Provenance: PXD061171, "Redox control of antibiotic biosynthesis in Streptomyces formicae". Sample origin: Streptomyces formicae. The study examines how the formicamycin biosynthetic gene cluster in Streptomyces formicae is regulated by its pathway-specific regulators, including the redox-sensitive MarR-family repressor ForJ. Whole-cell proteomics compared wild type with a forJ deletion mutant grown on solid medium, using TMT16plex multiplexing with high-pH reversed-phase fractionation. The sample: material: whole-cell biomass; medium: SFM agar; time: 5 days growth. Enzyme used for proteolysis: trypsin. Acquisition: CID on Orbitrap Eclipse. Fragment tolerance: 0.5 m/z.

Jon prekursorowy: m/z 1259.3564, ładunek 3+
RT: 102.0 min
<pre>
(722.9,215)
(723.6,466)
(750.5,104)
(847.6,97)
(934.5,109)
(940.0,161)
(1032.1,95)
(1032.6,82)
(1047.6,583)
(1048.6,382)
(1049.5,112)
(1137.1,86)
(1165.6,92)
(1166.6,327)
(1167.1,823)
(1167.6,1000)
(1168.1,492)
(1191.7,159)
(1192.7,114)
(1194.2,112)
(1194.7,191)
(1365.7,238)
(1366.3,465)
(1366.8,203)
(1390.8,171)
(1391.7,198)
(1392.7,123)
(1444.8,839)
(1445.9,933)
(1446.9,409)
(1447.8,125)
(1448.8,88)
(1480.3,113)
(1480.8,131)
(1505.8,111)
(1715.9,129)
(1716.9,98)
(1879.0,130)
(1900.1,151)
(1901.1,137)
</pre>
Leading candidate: [TMTpro]-DSQAIDLPM[Oxidation]VGGPIAIGYNVPGVDNLVLDAK[TMTpro]
Match probability: 0.90
Precursor error: +2.9 ppm; Intensity explained: 48%; Bond coverage: 10 of 30; Protein: Phosphate-binding protein (KY5_3809, A0A291QBG6); Protein positions: 127-157; Taxon: Streptomyces formicae; Observed mass: 3775.047 Da; Order not fixed by the main ion series: D1-D6, P8-V10, P13-I14, A15-I16, G17-V20, P21-V23, D24-V27, L28-K31
Fragment matches:
- y4, 750.5
- y8, 1191.7
- y11, 1444.8
- y11^2+, 722.9
- y15^2+, 940.0
- y17^2+, 1032.1
- y19^2+, 1137.1
- y20^2+, 1165.6
- y24^2+, 1365.7
- b6, 934.5
- b7, 1047.6
- b10, 1390.8
- b20^2+, 1167.1
- b7 iso1, 1048.6
- y8 iso1, 1192.7
- y11 iso1, 1445.9